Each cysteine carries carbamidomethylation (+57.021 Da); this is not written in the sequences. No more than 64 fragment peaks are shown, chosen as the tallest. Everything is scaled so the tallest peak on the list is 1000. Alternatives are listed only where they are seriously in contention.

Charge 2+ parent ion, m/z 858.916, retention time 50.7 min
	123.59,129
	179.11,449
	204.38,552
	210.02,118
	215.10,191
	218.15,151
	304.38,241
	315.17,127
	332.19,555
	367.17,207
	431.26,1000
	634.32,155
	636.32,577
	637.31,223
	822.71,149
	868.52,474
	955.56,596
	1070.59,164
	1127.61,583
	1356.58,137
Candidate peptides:
* VDSCQGDSGGPLIVNAK (near certain, 99%)
Calculated mass: 1715.8148 Da
Matched intensity: 57%
Cleavages seen: 8 of 16
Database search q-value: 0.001
Precursor neutral mass: 1715.817 Da
Explained peaks:
ion	m/z
y(2) +AK	218.15
y(3) +N	332.19
y(4) +V	431.26
y(9)	868.52
y(10) +S	955.56
y(11) +D	1070.59
y(12) +G	1127.61
b(2) +VD	215.10
y(3)-NH3	315.17

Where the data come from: Sample organism: Anopheles gambiae str. PEST. Sample details: material: female atrium (lower reproductive tract); treatment: mated to unlabelled male; time: 24 hours post-mating; extract: pellet (insoluble fraction). Enzyme: trypsin. MS/MS on Q Exactive HF, fragmentation by HCD.